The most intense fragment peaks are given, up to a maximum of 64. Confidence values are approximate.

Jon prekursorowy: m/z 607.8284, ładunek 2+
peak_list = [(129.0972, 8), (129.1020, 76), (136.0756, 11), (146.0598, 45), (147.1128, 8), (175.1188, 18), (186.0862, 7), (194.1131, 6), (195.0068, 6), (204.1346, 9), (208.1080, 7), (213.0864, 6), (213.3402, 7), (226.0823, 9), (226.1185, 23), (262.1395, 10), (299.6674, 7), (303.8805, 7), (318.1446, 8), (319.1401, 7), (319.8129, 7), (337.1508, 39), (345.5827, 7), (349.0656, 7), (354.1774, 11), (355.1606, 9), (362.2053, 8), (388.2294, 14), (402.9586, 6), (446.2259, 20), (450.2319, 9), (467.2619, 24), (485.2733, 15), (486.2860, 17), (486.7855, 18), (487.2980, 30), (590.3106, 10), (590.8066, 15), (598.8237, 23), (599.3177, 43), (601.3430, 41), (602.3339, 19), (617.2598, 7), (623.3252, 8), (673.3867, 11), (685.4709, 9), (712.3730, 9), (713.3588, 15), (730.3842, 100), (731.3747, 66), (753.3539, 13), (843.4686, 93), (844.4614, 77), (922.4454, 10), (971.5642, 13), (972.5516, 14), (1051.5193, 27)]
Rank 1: ENKLENVNVR
Confidence: almost certain, 99%
Mods: none
Chemical formula: C50H87N17O18
Calculated monoisotopic mass: 1213.6415 Da
Species: Flavobacterium johnsoniae
Neutral mass: 1213.642 Da
Order not shown by the fragments: E1-N2, N8-V9
Ion assignments:
* 175.1188 = y1
* 226.0823 = b2-H2O
* 354.1774 = b3-H2O
* 355.1606 = b3-NH3
* 388.2294 = y3
* 467.2619 = b4-H2O
* 485.2733 = b4
* 486.2860 = y8^2
* 486.7855 = y8^2 isotope
* 487.2980 = y4
* 598.8237 = parent-H2O^2
* 599.3177 = parent-NH3^2
* 601.3430 = y5
* 712.3730 = y6-H2O
* 713.3588 = y6-NH3
* 730.3842 = y6
* 843.4686 = y7
* 971.5642 = y8

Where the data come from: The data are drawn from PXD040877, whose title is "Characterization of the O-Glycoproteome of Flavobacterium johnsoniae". Organism of origin: Flavobacterium johnsoniae UW101. Peptides were produced with trypsin as the protease. Source instrument: Orbitrap Fusion Lumos.